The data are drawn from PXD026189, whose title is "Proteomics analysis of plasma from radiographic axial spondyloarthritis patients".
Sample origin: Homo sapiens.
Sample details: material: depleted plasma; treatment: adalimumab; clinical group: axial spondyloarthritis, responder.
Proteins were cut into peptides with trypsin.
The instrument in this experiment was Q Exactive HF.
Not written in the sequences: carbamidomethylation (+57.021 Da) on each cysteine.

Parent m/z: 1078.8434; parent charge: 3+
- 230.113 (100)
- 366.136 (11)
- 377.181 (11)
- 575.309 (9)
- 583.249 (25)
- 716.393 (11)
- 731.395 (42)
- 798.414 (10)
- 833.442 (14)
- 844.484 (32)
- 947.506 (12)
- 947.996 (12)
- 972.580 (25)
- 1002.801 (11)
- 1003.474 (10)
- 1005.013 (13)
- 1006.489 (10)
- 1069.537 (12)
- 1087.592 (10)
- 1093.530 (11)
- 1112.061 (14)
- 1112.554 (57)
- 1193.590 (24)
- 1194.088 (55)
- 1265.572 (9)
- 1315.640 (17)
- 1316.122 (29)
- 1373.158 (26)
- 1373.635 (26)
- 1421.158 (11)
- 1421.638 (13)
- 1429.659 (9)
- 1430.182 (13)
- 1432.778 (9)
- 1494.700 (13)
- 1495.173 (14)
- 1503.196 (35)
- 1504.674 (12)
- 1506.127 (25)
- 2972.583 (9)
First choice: TQFNNNEYSQDLDAYN(deam)TKDKIGVELTGR, probability 0.95
Modified residues: deamidation on N16 | Formula: C138H212N38O52 | Precursor error: -0.9 ppm | Bond coverage: 14 of 27 | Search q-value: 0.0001 | Protein's organism: Homo sapiens | Neutral mass: 3233.508 Da | Order taken from the database: T1-Q2, N6-E7, S9-Q10, L12-D13, A14-Y15, N16-K18, G22-V23, E24-R28
Peak assignments: b2 = 230.113, b3 = 377.181, y5 = 575.309, y13++ = 716.393, y7 = 731.395, y15++ = 833.442, y8 = 844.484, y17++ = 947.506, y9 = 972.580, y18++ = 1005.013, y10 = 1087.592, y20++ = 1112.554, y21++ = 1194.088, y23++ = 1315.640, y25-NH3++ = 1421.158, y25++ = 1429.659, y26-NH3++ = 1494.700, y26++ = 1503.196